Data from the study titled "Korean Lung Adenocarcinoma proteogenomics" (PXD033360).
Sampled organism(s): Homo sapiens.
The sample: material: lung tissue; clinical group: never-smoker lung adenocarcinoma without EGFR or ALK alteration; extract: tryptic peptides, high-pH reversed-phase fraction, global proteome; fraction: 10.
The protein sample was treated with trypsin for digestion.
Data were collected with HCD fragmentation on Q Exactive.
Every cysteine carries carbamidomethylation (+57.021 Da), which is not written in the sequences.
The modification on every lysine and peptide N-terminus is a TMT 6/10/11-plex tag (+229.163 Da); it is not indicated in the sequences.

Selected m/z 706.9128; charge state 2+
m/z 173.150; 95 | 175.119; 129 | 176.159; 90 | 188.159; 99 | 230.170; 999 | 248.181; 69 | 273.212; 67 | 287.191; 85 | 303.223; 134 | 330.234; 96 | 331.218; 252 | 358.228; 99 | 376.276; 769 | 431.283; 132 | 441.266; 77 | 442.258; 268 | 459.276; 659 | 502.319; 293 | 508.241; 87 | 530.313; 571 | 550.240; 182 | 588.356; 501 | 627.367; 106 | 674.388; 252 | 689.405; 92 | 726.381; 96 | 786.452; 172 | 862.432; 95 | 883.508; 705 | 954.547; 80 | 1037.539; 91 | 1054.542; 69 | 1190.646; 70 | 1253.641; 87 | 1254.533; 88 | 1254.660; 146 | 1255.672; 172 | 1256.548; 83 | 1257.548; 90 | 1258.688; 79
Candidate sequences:
1) TQAPPTPDK: very strong, 99%
Monoisotopic mass: 1411.8077 Da
Precursor error: +2.4 ppm
Matched intensity: 72%
Bond coverage: 7 of 8
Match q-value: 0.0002
Protein match: Solute carrier family 12 member 7 (SLC12A7, Q9Y666)
Organism: Homo sapiens
Precursor neutral mass: 1411.811 Da
Order taken from the database: P7-D8
Annotation:
- y1, 376.28
- y3, 588.36
- y4, 689.41
- y5, 786.45
- y6, 883.51
- y6^2, 442.26
- y7, 954.55
- b1, 331.22
- b2, 459.28
- b3, 530.31
- b4, 627.37
- b8, 1037.54
- b2-H2O, 441.27
- a1, 303.22
- a2, 431.28
- a3, 502.32
- internal-PPTPD, 508.24
- intact tag, 230.17